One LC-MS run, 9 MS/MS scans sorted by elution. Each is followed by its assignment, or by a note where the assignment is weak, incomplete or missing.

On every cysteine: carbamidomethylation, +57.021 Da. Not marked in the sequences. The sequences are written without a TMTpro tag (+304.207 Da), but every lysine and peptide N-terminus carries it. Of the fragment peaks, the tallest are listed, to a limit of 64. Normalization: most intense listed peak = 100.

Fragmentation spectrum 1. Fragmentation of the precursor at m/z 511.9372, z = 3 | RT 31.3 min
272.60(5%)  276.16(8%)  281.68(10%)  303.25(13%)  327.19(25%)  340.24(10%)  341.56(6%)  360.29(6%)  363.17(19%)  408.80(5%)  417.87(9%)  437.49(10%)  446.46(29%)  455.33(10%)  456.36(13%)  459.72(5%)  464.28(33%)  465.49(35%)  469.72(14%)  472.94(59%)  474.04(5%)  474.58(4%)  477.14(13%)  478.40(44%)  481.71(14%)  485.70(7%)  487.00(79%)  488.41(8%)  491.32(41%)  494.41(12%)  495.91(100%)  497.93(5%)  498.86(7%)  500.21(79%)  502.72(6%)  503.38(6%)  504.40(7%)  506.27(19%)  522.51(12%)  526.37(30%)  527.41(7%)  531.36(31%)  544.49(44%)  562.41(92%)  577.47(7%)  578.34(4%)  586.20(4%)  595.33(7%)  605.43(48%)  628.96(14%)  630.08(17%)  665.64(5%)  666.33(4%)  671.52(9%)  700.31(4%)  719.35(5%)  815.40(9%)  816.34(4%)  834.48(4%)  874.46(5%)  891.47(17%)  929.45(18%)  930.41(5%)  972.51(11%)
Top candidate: no confident match

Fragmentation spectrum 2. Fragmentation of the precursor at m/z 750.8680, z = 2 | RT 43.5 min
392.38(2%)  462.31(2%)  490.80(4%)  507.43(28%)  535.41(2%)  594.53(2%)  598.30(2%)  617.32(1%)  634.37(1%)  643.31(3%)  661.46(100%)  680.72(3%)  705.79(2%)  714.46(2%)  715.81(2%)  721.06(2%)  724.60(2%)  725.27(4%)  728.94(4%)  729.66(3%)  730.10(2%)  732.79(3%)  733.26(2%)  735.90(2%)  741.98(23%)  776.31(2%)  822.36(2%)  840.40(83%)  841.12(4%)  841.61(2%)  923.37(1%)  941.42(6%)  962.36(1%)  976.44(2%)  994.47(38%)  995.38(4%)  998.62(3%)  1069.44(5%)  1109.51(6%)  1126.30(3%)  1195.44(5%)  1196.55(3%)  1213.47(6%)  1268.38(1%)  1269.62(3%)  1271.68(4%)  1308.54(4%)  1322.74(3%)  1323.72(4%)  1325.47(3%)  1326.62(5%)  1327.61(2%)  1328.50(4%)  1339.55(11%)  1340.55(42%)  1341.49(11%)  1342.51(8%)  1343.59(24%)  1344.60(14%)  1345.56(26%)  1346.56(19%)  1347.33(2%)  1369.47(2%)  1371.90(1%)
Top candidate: SDSMDTGAGSIR
Probability: 0.99
Close rivals: none
Backbone bonds with an ion: 8 of 11
Marked peaks: 507.43 [b2] | 643.31 [y7-H2O] | 661.46 [y7] | 725.27 [b4] | 741.98 [prec-H2O²⁺] | 822.36 [b5-H2O] | 840.40 [b5] | 923.37 [b6-H2O] | 941.42 [b6] | 994.47 [y10] | 995.38 [y10 M+1] | 1069.44 [b8] | 1109.51 [y11] | 1195.44 [b10-H2O] | 1213.47 [b10] | 1308.54 [b11-H2O] | 1326.62 [b11] | 1327.61 [b11 M+1]

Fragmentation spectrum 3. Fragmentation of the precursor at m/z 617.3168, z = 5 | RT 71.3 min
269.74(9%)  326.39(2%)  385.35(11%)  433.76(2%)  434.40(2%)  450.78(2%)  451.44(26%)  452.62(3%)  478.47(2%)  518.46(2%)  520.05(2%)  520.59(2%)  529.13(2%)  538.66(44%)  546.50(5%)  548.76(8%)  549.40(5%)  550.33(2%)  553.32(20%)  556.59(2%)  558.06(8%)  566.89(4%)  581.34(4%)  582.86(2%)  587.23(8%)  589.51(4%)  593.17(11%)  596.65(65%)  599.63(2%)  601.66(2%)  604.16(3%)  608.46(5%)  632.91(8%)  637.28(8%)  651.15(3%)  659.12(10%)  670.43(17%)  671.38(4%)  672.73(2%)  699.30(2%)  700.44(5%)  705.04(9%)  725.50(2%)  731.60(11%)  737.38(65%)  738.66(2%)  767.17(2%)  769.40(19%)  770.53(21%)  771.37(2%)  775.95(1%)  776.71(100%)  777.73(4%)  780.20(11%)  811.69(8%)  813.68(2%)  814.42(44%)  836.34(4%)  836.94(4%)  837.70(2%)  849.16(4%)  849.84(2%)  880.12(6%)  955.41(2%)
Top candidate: FHSFGYAARDFYHDLDPSEAK isolated at M+1
Probability: 0.25
Close rivals: none
Marked peaks: 451.44 [y1] | 452.62 [y1 M+1] | 589.51 [b2] | 593.17 [b8²⁺]

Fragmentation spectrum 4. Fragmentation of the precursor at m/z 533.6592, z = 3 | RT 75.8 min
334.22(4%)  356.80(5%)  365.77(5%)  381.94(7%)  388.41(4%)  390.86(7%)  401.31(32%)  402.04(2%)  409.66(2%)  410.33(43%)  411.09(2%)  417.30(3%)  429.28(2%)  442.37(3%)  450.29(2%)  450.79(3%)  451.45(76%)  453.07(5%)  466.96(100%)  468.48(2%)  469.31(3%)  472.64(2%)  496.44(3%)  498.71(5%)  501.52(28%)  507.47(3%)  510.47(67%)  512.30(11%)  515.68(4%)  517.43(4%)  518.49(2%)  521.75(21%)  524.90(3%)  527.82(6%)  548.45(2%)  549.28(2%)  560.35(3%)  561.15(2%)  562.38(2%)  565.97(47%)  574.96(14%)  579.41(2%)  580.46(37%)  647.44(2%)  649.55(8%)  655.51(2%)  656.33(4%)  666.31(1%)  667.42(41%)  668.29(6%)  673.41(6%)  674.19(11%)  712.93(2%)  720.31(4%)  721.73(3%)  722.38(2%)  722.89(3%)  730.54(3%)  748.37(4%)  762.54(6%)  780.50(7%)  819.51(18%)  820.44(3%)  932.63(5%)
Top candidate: AALSTALSEK
Probability: 0.99
Close rivals: none
Backbone bonds with an ion: 6 of 9
Marked peaks: 401.31 [b6-H2O²⁺] | 410.33 [b6²⁺] | 451.45 [y1] | 466.96 [b7²⁺] | 501.52 [b8-H2O²⁺] | 510.47 [b8²⁺] | 560.35 [b3] | 562.38 [y2-H2O] | 565.97 [b9-H2O²⁺] | 574.96 [b9²⁺] | 580.46 [y2] | 647.44 [b4] | 667.42 [y3] | 668.29 [y3 M+1] | 762.54 [y4-H2O] | 780.50 [y4] | 819.51 [b6] | 820.44 [b6 M+1] | 932.63 [b7]

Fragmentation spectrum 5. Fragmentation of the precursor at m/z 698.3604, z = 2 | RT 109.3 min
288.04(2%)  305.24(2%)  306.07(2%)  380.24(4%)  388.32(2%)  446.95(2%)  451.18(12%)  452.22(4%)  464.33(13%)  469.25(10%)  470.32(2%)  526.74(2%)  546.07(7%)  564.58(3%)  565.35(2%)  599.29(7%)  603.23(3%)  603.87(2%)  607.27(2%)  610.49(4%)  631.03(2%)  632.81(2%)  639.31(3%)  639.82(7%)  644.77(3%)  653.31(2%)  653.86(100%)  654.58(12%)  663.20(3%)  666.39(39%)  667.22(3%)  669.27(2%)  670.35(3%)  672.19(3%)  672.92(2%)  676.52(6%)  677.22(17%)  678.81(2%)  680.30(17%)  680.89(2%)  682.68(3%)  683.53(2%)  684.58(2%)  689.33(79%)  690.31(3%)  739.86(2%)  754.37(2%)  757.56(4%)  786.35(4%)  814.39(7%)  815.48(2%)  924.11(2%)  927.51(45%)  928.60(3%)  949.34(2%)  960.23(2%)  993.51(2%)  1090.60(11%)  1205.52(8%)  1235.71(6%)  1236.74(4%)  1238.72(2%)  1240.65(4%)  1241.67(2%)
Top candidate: AAYFGIYDTA
Probability: 0.99
Close rivals: none
Backbone bonds with an ion: 7 of 9
Marked peaks: 288.04 [y3-H2O] | 451.18 [y4-H2O] | 452.22 [y4-H2O M+1] | 469.25 [y4] | 470.32 [y4 M+1] | 610.49 [b3] | 639.31 [y6] | 689.33 [prec-H2O²⁺] | 757.56 [b4] | 814.39 [b5] | 815.48 [b5 M+1] | 927.51 [b6] | 928.60 [b6 M+1] | 949.34 [y8] | 1090.60 [b7] | 1205.52 [b8]

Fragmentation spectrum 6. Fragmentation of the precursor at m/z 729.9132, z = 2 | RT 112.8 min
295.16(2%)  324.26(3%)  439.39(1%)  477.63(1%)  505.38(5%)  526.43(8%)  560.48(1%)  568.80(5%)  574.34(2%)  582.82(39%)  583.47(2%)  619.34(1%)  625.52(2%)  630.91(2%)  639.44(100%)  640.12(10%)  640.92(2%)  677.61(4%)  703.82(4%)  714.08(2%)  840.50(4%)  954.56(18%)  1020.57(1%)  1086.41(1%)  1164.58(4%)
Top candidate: SATIYNPIIY
Probability: 0.90
Close rivals: none
Backbone bonds with an ion: 4 of 9
Marked peaks: 295.16 [y2] | 505.38 [y4] | 677.61 [b4] | 840.50 [b5] | 954.56 [b6] | 1164.58 [b8]

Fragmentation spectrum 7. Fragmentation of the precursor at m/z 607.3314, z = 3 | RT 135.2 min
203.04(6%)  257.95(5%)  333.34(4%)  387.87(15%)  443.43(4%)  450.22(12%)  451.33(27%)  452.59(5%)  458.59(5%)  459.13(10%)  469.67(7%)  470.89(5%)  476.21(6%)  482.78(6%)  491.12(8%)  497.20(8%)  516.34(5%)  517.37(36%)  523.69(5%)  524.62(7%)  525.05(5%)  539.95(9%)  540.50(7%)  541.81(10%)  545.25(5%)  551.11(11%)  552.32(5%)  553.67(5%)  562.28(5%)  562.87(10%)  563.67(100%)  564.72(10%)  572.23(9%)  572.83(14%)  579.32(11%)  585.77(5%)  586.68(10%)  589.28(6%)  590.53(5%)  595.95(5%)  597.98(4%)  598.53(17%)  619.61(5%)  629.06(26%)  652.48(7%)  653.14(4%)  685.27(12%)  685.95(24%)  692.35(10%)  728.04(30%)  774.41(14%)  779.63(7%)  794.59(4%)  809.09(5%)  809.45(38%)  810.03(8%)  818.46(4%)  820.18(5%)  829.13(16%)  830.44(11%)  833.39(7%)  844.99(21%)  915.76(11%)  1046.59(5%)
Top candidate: LVPCPPICAAAYAL
Probability: 0.85
Close rivals: none
Backbone bonds with an ion: 8 of 13
Marked peaks: 203.04 [y2] | 387.87 [b4²⁺] | 517.37 [b2] | 541.81 [b7²⁺] | 579.32 [y6] | 692.35 [b10²⁺] | 728.04 [b11²⁺] | 774.41 [b4] | 809.45 [b12²⁺] | 844.99 [b13²⁺] | 1046.59 [y10]

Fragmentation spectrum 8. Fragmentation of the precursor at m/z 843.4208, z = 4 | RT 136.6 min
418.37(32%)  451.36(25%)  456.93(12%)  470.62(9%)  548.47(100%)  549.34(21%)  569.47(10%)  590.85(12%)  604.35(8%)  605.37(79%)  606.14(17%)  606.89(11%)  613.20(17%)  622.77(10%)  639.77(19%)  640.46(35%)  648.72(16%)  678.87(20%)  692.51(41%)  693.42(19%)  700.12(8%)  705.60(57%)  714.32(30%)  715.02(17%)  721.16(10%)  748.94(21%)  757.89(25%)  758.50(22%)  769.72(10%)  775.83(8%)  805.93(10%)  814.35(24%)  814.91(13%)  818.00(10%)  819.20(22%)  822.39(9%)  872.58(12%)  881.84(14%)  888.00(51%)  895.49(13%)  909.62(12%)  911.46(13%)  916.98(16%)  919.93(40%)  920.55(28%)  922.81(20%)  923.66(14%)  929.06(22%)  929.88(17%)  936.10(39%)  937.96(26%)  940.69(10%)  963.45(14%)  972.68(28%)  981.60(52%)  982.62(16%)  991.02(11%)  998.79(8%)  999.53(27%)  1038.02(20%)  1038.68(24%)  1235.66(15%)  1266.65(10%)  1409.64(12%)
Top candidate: LPS[Phospho]NVDQSALSCSLSADGMLTFSGPK
Probability: 0.90
Close rivals: none
Backbone bonds with an ion: 13 of 25
Marked peaks: 418.37 [b1] | 451.36 [y1] | 548.47 [y2] | 549.34 [y2 M+1] | 605.37 [y3] | 678.87 [y10²⁺] | 692.51 [y4] | 693.42 [y4 M+1] | 705.60 [b10²⁺] | 814.35 [y13²⁺] | 819.20 [prec-H3PO4⁴⁺] | 872.58 [b13²⁺] | 895.49 [b5] | 919.93 [b14-H2O²⁺] | 929.06 [b14²⁺ or y15-H2O²⁺] | 937.96 [y15²⁺] | 940.69 [y6] | 972.68 [b15²⁺ or y16-H2O²⁺] | 981.60 [y16²⁺] | 1038.02 [y17²⁺] | 1266.65 [b21²⁺]

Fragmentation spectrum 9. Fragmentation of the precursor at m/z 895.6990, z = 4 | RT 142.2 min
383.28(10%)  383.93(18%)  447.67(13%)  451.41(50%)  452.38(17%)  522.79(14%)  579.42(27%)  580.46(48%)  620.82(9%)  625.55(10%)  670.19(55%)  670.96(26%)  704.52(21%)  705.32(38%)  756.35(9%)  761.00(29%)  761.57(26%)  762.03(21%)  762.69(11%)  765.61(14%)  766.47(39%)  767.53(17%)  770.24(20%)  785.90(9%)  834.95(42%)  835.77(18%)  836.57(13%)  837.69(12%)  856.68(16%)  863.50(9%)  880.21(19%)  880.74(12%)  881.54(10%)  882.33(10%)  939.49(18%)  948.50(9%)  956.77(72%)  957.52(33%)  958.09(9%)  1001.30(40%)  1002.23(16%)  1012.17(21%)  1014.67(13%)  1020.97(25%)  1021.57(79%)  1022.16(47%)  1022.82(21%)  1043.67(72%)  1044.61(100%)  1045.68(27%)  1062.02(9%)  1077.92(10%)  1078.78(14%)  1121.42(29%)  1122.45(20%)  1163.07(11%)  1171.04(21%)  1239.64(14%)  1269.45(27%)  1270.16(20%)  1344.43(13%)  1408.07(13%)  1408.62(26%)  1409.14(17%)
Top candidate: SFVQN[Deamidated]YPVVSIEDPFDQDDWGAWQK
Probability: 0.65
Close rivals: SFVQ[Deamidated]NYPVVSIEDPFDQDDWGAWQK [0.30]
Marked peaks, taking the likeliest candidate: 383.28 [y3²⁺] | 451.41 [y1] | 452.38 [y1 M+1] | 579.42 [y2] | 765.61 [y3] | 766.47 [b4] | 767.53 [b4 M+1] | 834.95 [b12²⁺] | 863.50 [b5-H2O] | 956.77 [y13²⁺] | 1014.67 [b15²⁺] | 1020.97 [y14²⁺] | 1044.61 [b6] | 1045.68 [b6 M+1] | 1077.92 [y15²⁺] | 1121.42 [y16²⁺] | 1171.04 [y17²⁺] | 1344.43 [b20²⁺] | 1408.07 [y21²⁺ or b22²⁺]

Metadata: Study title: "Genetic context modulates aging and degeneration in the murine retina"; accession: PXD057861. Sample: Mus musculus. Proteins were subjected to digestion with trypsin. For these measurements the instrument was Orbitrap Eclipse and fragmentation was done by CID. MS2 resolution: low (0.5 m/z tolerance).